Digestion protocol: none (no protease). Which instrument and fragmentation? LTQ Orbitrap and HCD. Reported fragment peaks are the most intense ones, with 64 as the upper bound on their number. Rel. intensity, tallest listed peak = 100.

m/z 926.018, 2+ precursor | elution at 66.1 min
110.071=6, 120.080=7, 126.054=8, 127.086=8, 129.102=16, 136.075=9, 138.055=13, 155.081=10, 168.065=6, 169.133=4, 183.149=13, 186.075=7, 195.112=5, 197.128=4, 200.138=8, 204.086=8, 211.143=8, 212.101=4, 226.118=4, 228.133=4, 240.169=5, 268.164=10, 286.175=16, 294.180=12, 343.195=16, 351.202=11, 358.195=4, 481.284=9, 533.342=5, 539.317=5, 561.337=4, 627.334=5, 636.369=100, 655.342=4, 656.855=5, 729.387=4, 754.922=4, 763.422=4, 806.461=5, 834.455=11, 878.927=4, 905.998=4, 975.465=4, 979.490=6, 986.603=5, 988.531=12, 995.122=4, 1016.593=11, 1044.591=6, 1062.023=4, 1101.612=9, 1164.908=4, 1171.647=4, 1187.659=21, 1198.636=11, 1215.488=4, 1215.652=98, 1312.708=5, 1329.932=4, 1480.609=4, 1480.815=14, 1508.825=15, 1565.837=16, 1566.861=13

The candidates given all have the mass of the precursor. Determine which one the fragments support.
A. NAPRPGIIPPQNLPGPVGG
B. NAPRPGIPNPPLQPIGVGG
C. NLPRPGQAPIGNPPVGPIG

Candidate C, NLPRPGQAPIGNPPVGPIG.

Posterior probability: 0.99
Peak labels:
* 636.369 = y7
* 1215.652 = b12
* 1187.659 = a12
* 1565.837 = b16
* 343.195 = y4
* 286.175 = y3
* 1508.825 = b15
* 183.149 = int(LP-28)
* 294.180 = int(PPV)
* 834.455 = b8
* 1016.593 = a10
* 1198.636 = b12-17
* 351.202 = int(PPVG)
* 268.164 = y3-18
* 155.081 = int(PG)
* 1101.612 = b11
* 481.284 = b4
* 127.086 = int(PG-28)
* 200.138 = a2
* 211.143 = int(LP)
* 1044.591 = b10
* 539.317 = y6
* 1312.708 = b13
* 195.112 = int(PP)
* 806.461 = a8
* 656.855 = b13^2+
* 169.133 = int(PV-28)
* 228.133 = b2
* 212.101 = int(NP)
* 561.337 = int(PPVGPI)
* 754.922 = b15^2+
* 197.128 = int(PV)
* 763.422 = b7